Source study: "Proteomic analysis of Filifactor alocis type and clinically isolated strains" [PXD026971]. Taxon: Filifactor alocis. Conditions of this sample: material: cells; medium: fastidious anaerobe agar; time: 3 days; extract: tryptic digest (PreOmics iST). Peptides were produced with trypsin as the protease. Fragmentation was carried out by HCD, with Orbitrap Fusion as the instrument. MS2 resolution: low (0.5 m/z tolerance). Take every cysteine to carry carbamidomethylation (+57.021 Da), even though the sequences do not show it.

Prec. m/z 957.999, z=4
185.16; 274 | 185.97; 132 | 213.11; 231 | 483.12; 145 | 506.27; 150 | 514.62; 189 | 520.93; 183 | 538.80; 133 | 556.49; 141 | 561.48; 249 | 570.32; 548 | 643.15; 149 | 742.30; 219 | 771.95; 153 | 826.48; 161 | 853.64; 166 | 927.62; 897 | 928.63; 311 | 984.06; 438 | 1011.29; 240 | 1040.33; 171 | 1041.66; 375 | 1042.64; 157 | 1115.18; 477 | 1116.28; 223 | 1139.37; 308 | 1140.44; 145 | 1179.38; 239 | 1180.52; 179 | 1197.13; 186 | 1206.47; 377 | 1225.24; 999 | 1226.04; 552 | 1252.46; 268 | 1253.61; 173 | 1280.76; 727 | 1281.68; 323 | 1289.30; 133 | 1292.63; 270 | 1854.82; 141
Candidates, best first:
1. VLTM[+15.9949]DLHANQIQGYFDIPVDHLLGGPILVDYFAK, probability 0.99
Modified residues: oxidation on M4; Calculated monoisotopic mass: 3827.9597 Da; Explained intensity: 66%; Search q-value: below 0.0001; Protein match: Ribose-phosphate pyrophosphokinase (prs, D6GSL8); Protein positions: 128-161; Protein's organism: Filifactor alocis
Fragment annotation: {"a2": 185.16, "b2": 213.11, "b9 2+": 506.27, "b10 2+": 570.32, "y5": 643.15, "y6": 742.30, "y14 2+": 771.95, "b7": 826.48, "y17 2+": 927.62, "y18 2+": 984.06, "b9": 1011.29, "y19 2+": 1041.66, "y20 2+": 1115.18, "b10": 1139.37, "b10 isotope": 1140.44, "y11": 1179.38, "y11 isotope": 1180.52, "y21 2+": 1197.13, "y32 3+": 1206.47, "y22 2+": 1225.24, "b11": 1252.46, "b11 isotope": 1253.61, "y23 2+": 1289.30, "y12": 1292.63}